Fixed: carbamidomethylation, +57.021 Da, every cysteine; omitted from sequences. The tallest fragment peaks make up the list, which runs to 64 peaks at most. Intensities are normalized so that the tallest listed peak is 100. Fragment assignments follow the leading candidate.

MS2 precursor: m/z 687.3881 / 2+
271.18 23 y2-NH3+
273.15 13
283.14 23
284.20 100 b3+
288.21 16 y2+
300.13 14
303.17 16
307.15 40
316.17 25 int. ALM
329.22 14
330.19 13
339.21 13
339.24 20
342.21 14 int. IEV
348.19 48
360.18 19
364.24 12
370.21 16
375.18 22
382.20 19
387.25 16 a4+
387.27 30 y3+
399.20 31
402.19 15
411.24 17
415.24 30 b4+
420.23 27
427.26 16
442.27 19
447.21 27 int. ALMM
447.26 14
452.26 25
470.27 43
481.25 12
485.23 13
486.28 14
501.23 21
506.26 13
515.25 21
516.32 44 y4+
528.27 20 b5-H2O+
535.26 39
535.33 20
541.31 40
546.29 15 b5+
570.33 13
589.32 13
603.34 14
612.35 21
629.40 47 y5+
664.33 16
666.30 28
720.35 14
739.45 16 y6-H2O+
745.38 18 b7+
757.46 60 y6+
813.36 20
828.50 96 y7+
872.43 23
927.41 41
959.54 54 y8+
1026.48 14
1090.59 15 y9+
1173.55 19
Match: VALMMAQIEVLR (confident, 99%)
Bond coverage: 8 of 11 | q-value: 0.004 | Order taken from the database: V1-L3, L11-R12

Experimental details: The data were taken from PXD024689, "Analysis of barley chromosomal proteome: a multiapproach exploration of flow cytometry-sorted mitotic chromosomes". The sample is from Hordeum vulgare. Peptides were produced with trypsin as the protease. Run on maXis.